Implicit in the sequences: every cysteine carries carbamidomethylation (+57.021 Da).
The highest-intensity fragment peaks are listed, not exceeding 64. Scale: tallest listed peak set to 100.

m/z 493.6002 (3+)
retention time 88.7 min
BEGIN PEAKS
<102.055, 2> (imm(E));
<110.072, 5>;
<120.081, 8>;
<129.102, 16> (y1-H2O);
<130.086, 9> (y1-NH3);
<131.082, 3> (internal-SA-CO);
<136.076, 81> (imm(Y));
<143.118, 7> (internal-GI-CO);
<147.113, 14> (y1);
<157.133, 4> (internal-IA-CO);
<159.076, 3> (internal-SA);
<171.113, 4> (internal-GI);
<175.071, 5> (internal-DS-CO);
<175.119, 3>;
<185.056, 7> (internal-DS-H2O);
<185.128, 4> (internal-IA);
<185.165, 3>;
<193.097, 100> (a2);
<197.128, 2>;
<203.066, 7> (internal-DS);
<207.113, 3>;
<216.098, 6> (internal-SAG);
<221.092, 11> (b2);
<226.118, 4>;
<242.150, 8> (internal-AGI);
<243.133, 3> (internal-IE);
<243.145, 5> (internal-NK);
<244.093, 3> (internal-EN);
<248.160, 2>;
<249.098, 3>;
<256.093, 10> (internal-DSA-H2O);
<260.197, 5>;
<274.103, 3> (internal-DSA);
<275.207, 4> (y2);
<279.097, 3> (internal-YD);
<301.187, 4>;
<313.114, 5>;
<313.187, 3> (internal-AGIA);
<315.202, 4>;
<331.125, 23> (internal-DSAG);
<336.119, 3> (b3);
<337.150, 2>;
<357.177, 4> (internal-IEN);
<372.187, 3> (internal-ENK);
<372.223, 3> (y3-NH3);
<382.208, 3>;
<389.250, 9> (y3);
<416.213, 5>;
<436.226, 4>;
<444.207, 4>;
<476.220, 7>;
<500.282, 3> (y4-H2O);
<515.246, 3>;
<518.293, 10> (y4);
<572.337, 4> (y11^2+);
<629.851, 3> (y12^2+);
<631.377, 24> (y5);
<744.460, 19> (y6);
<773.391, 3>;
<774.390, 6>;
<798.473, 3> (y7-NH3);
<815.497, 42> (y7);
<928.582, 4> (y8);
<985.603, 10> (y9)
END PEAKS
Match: GYDSAGIAIIENKK (near certain, 99%)
Elemental formula: C65H107N17O22; Error: +0.8 ppm; Explained intensity: 85%; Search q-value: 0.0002

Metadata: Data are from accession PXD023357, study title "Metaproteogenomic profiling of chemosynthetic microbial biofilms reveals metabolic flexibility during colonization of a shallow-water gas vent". Sample conditions: organism: microbial mat metagenome (Epsilon- and Gammaproteobacteria); material: filamentous microbial biofilm; setting: shallow-water marine gas vent, about 3 m depth; extract: total protein, Laemmli buffer and urea, in-gel trypsin digest; method: label-free nanoLC-MS/MS, C18, Q Exactive HF, data-dependent acquisition. The proteins were cleaved with trypsin.